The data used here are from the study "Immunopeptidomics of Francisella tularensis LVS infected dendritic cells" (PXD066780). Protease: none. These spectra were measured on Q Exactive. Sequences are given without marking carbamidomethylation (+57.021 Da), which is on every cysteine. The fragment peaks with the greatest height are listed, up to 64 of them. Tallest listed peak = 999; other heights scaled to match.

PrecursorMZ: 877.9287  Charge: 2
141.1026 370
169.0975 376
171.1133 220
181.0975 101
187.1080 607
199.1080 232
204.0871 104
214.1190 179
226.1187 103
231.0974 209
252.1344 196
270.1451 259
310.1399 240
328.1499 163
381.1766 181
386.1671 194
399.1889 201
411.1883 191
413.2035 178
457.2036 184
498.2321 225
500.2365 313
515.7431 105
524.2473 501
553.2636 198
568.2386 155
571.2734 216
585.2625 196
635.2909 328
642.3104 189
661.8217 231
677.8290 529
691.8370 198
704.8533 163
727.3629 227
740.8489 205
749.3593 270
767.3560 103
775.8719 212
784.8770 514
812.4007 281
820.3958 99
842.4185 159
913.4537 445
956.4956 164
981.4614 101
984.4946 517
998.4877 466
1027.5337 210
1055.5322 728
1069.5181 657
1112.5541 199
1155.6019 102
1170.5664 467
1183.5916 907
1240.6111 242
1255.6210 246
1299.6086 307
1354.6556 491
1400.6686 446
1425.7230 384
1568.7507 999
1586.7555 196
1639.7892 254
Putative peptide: APTETAWRAAQGNVDAP (0.99)
Formula: C75H115N23O26
Bond coverage: 14 of 16
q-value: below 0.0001
From protein: Matrix metalloproteinase-23 (Mmp23, O88676)
Position in protein: 41-57
Organism: Mus musculus
Matched peaks: 141.1026: a2+, 169.0975: b2+, 171.1133: internal PT-CO, 181.0975: internal PT-H2O, 187.1080: y2+, 199.1080: internal PT, 214.1190: internal NV, 231.0974: internal TE, 252.1344: b3-H2O+, 270.1451: b3+, 310.1399: internal PTE-H2O, 328.1499: internal PTE, 381.1766: b4-H2O+, 386.1671: internal GNVD, 399.1889: b4+, 500.2365: b5+, 553.2636: b6-H2O+, 571.2734: b6+, 677.8290: b13++, 727.3629: b14++, 775.8719: b15-H2O++, 784.8770: b15++, 820.3958: b16++, 913.4537: b8+, 956.4956: a9+, 984.4946: b9+, 1027.5337: a10+, 1055.5322: b10+, 1183.5916: b11+, 1240.6111: b12+, 1255.6210: y12+, 1354.6556: b13+, 1568.7507: b15+, 1586.7555: y15+, 1639.7892: b16+